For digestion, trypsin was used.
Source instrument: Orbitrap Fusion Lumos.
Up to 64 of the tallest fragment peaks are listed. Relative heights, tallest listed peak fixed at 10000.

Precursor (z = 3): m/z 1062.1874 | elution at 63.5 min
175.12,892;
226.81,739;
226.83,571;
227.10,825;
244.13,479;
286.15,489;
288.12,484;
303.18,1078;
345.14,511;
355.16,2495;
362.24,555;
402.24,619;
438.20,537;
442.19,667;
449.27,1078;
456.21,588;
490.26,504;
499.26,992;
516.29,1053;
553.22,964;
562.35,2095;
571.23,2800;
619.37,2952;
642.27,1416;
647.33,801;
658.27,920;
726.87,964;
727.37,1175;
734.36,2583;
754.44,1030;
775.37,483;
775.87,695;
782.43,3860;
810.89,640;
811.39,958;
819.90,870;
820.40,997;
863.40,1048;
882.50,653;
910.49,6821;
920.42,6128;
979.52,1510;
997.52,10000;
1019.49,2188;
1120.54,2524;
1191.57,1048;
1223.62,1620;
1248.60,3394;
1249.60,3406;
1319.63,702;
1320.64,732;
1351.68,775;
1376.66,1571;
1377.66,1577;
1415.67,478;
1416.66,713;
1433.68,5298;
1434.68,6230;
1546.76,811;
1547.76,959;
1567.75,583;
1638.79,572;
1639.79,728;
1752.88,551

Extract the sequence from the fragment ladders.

Precursor: m/z 1062.1874; charge: 3+; neutral mass: 3183.540 Da.

y series, read from the C-terminus, beginning at water plus a proton (19.018):
y1 175.12: +156.10 = R
y2 303.18: +128.06 = Q
y3 402.24: +99.06 = V
y4 516.29: +114.05 = N
y5 647.33: +131.04 = M
y6 734.36: +87.03 = S
y7 863.40: +129.04 = E
y8 920.42: +57.02 = G
y9 1019.49: +99.07 = V
y10 1120.54: +101.05 = T
y11 1191.57: +71.03 = A
y12 1248.60: +57.03 = G
y13 1319.63: +71.03 = A
y14 1376.66: +57.03 = G
y15 1433.68: +57.02 = G
y16 1546.76: +113.08 = L/I
MH+ minus the last y ion: 1637.79 = an unread stretch

The b-ion series, read from the N-terminus, with a start of 1.007 (one proton):
b1 362.24: +361.23 = G with the terminal +304.21
b2 449.27: +87.03 = S
b3 562.35: +113.08 = L/I
b4 619.37: +57.02 = G
b5 782.43: +163.06 = Y
b6 910.49: +128.06 = Q
b7 997.52: +87.03 = S
b9 1223.62: +226.10 = a gap that could be E + P
b10 1351.68: +128.06 = Q
b12 1567.75: +216.07 = a gap that could be D + T, or E + S
b13 1638.79: +71.04 = A

So far the sequence reads [+304.2071]-GSLGYQS[226.10]Q[216.07]ALGGAGATVGESMNVQR, with masses in place of the unread parts. Any L could be I.

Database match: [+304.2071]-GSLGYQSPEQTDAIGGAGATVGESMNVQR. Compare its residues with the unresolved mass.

- PE: calculated 226.095, observed 226.10
- TD: calculated 216.075, observed 216.07
The peptide's calculated mass is 3183.543 Da.

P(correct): 0.99
Peaks accounted for: 997.52 b(7); 910.49 b(6); 1434.68 y(15) 13C; 920.42 y(8); 1433.68 y(15); 782.43 b(5); 1249.60 y(12) 13C; 1248.60 y(12); 619.37 b(4); 571.23 int PEQTD; 734.36 y(6); 1120.54 y(10); 355.16 int PEQ; 1019.49 y(9); 562.35 b(3); 1223.62 b(9); 1377.66 y(14) 13C; 1376.66 y(14); 979.52 b(7)-H2O; 642.27 int PEQTDA; 449.27 b(2); 303.18 y(2); 516.29 y(4); 863.40 y(7); 1191.57 y(11); 754.44 a(5); 499.26 y(4)-NH3; 1547.76 y(16) 13C; 175.12 y(1); 227.10 int PE; 1546.76 y(16); 647.33 y(5); 1351.68 b(10); 1320.64 y(13) 13C; 1639.79 b(13) 13C; 1416.66 y(15)-H2O 13C; 1319.63 y(13); 442.19 int QSPE; 882.50 a(6); 402.24 y(3); 456.21 int PEQT; 1567.75 b(12); 1638.79 b(13); 362.24 b(1); 345.14 int QTD; 286.15 y(2)-NH3; 288.12 int TDA; 1415.67 y(15)-H2O